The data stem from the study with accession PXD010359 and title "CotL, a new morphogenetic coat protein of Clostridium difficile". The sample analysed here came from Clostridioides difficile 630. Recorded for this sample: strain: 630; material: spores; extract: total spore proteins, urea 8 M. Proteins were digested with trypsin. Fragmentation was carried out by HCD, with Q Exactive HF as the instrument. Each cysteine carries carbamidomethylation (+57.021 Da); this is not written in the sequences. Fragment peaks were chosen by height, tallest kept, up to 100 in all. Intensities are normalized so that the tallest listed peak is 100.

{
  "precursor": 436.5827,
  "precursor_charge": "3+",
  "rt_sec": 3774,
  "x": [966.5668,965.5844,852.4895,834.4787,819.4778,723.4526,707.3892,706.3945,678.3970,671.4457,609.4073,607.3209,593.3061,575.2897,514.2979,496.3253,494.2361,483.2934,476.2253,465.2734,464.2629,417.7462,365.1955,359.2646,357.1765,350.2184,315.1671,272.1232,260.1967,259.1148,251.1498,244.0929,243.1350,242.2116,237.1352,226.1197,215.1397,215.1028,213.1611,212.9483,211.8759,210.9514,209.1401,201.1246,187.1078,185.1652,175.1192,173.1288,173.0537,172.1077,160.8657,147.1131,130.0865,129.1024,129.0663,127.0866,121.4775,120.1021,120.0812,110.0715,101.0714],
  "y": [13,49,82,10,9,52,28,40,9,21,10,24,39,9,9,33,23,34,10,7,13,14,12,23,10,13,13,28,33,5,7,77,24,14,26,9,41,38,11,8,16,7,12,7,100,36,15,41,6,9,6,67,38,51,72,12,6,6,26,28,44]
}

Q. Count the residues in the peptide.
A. Residue count: 12.

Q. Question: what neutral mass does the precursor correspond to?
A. 1306.726 Da, found by subtracting 1.00728 from the m/z and multiplying the difference by 3.

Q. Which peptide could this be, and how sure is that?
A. {"AGDVLENLHVIK": "near certain"}

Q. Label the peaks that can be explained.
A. 101.0714 [a2]; 110.0715 [immonium H]; 129.0663 [b2]; 129.1024 [y1-18]; 130.0865 [y1-17]; 147.1131 [y1]; 185.1652 [int VL-28]; 187.1078 [int DV-28]; 209.1401 [int HV-28]; 213.1611 [int VL]; 215.1028 [int DV]; 215.1397 [int LE-28]; 237.1352 [int HV]; 243.1350 [int LE]; 244.0929 [b3]; 251.1498 [int LH]; 260.1967 [y2]; 272.1232 [int GDV]; 350.2184 [int LHV]; 357.1765 [int LEN]; 359.2646 [y3]; 365.1955 [int NLH]; 417.7462 [y7-18^2]; 464.2629 [int NLHV]; 483.2934 [y8^2]; 494.2361 [int ENLH]; 496.3253 [y4]; 609.4073 [y5]; 723.4526 [y6]; 834.4787 [y7-18]; 852.4895 [y7]; 965.5844 [y8]

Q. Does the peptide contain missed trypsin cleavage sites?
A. Count: 0.

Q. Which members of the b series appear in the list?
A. b2 and b3.